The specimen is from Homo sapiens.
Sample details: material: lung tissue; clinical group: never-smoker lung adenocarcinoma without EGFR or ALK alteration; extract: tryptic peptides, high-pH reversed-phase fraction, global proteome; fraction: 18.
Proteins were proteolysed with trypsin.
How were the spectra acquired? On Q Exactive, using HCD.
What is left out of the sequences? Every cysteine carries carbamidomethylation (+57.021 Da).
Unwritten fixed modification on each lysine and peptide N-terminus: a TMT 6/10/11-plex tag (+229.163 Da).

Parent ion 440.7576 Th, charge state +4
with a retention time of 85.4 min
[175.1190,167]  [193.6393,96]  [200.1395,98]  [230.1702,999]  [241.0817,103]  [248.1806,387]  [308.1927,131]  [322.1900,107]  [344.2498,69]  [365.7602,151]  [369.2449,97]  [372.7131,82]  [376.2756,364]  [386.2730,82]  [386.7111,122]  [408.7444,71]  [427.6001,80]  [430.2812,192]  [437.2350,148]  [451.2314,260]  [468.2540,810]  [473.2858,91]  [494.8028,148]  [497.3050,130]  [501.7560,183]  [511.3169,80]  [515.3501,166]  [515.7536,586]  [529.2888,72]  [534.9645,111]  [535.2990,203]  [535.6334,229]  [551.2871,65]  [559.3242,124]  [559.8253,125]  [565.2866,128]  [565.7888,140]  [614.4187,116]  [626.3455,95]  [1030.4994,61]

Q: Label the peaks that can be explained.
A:
376.2756 → y1 +K
365.7602 → y4++ +VVR
430.2812 → y5++ +E
494.8028 → y6++ +E
559.3242 → y7++ +E
386.2730 → b1 +R
193.6393 → b1++
322.1900 → b3++ +QE
386.7111 → b4++ +E
451.2314 → b5++ +E
1030.4994 → b6 +E
515.7536 → b6++
565.2866 → b7++ +V
515.3501 → y2-NH3
614.4187 → y3-NH3
497.3050 → b2-NH3
626.3455 → b3-NH3
230.1702 → whole tag
559.8253 → y7++ M+1
565.7888 → b7++ M+1

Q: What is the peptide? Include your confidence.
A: RQEEEEVVRK
Conf.: high, 99%

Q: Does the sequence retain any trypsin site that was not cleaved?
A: Uncut after R1 and R9; total 2.

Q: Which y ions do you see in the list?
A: y1, y4, y5, y6 and y7.

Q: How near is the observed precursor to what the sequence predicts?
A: The calculated m/z equals 440.7571; accordingly, the error equals +1.1 ppm.